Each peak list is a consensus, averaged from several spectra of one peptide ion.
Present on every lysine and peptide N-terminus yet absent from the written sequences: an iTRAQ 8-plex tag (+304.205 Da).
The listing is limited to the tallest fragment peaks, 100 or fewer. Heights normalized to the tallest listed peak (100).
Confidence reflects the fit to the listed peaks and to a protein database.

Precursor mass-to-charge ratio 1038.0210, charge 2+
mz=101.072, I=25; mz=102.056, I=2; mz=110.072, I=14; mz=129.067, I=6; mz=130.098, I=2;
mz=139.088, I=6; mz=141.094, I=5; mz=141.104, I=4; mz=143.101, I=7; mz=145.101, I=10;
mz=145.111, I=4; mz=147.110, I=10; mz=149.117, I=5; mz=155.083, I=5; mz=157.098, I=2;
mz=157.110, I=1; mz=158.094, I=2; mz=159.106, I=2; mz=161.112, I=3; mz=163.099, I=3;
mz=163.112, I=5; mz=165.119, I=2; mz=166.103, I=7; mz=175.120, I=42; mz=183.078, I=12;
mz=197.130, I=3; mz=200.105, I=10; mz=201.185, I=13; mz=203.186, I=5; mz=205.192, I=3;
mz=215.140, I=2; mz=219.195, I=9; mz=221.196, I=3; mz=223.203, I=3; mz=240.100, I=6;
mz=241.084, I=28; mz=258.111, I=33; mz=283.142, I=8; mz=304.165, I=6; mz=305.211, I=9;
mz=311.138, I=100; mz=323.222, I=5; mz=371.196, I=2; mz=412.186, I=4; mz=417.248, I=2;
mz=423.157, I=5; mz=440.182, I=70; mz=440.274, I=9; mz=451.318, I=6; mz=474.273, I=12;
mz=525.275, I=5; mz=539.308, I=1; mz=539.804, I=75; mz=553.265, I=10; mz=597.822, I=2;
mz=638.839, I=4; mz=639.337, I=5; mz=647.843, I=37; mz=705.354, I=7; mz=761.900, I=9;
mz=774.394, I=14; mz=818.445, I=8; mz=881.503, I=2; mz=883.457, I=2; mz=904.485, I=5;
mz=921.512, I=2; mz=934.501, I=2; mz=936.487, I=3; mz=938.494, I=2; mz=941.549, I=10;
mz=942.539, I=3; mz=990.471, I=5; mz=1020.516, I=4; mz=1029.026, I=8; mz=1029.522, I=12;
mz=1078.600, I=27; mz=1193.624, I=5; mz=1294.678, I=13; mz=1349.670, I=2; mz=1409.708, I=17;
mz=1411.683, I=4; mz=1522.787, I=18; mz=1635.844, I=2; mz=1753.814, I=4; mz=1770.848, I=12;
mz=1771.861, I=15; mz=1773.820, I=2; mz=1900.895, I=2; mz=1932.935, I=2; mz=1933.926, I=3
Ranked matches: {"Q[Gln->pyro-Glu]AQEILDTDHYGLER": 0.99}
Modifications: cyclisation to pyroglutamate on Q1; Chemical formula: C83[13C]7H139N24[15N]O31; Theoretical neutral mass: 2074.0274 Da; From protein: Lon protease (lon, P0A9M0); Protein positions: 315-329; Taxon: Escherichia coli; Stretches of unproven order: Q1-L6, T8-D9, H10-Y11
Peak identities: y(1) at 175.120; y(2) at 304.165; y(3) at 417.248; y(4) at 474.273; y(6) at 774.394; y(8) at 990.471; y(9)^2+ at 553.265; b(13) at 1771.861; b(14) at 1900.895; y(1)-H2O at 157.110; y(1)-NH3 at 158.094; precursor-H2O^2+ at 1029.026; precursor-NH3^2+ at 1029.522; immonium Q at 101.072; immonium E at 102.056; immonium H at 110.072; cleaved tag at 305.211

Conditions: The biological material was derived from Escherichia coli. How were the ions fragmented? By HCD.